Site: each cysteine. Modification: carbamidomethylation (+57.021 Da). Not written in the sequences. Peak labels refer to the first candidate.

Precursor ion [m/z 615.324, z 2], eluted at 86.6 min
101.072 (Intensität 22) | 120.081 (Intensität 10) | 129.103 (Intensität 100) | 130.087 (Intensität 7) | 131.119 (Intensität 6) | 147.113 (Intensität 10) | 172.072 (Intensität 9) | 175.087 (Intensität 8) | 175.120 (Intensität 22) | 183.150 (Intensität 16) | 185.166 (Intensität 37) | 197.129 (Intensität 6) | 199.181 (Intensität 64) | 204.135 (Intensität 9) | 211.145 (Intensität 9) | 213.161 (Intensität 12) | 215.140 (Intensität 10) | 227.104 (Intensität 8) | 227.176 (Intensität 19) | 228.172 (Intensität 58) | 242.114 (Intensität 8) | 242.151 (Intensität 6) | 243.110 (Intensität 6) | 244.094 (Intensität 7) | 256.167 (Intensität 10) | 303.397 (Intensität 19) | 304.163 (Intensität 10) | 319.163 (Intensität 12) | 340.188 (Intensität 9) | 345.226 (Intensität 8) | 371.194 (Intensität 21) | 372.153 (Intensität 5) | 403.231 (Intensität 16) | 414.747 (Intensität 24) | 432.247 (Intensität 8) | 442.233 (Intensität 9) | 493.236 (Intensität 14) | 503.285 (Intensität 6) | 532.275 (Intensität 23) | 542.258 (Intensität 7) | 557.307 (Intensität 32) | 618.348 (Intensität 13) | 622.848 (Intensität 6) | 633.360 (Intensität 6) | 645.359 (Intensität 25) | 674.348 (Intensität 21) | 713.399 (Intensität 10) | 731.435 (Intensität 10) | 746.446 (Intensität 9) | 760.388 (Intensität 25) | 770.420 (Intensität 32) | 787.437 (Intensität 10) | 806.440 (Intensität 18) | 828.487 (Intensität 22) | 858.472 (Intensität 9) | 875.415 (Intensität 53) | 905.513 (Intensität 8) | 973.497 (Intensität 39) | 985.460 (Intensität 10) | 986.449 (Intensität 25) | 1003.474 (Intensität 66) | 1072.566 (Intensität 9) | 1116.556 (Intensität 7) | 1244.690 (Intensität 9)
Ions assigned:
1003.474 y_8
199.181 a_2
875.415 y_7
760.388 y_6
986.449 y_8-NH3
645.359 y_5
532.275 y_4
175.120 y_1
101.072 Q immonium
227.176 b_2
403.231 y_3
493.236 y_8-H2O²⁺
985.460 y_8-H2O
304.163 y_2
1116.556 y_9
Rank 1: LLQDDLEVER, very high, 99%
PTMs: none | Elemental formula: C52H88N14O20 | Theoretical neutral mass: 1228.6299 Da | Explained intensity: 35% | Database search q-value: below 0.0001 | Protein: Paramyosin, long form (Prm, P35415) | Precursor neutral mass: 1228.633 Da | Order taken from the database: none

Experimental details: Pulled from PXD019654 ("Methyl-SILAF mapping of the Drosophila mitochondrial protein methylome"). Taxonomy: Drosophila melanogaster. The peptides result from digestion with trypsin. Peptide fragmentation: HCD.